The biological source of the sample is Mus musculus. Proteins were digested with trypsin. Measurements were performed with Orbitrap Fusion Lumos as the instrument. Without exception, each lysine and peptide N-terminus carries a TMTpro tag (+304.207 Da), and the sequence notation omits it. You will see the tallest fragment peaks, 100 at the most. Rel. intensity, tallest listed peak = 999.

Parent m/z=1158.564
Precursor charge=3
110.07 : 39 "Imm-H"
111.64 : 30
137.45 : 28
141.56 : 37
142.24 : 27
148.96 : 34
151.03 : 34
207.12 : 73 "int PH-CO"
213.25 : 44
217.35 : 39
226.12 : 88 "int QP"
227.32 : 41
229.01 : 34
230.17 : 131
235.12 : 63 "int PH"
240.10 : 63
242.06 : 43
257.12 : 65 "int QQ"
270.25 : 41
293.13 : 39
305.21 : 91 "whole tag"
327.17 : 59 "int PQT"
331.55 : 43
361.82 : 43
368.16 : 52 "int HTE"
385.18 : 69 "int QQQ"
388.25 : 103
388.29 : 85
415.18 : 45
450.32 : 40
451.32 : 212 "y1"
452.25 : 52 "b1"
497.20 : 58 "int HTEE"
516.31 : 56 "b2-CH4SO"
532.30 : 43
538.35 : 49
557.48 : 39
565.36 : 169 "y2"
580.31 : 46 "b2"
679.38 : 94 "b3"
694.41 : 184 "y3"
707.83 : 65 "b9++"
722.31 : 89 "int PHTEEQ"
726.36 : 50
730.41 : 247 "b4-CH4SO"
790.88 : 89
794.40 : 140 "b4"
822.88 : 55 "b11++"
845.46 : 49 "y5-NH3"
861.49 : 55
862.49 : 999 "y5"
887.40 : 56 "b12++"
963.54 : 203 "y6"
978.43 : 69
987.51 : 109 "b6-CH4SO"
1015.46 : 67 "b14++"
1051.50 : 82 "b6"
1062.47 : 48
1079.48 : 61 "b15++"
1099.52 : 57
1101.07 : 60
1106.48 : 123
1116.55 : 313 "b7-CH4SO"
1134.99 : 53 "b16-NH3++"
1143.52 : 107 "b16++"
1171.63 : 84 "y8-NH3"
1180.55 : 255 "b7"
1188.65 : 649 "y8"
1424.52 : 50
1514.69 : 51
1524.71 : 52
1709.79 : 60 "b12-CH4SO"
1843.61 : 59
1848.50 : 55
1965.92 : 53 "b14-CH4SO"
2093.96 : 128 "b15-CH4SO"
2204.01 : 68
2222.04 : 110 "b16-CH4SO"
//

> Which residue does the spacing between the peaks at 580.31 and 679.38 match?
They sit 99.07 apart, and that matches valine (V) (residue mass 99.07).

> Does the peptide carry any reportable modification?
Yes, record oxidation on M1.

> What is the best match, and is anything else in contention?
M[+15.9949]QVDQEEPHTEEQQQQPQTPAENK - 99%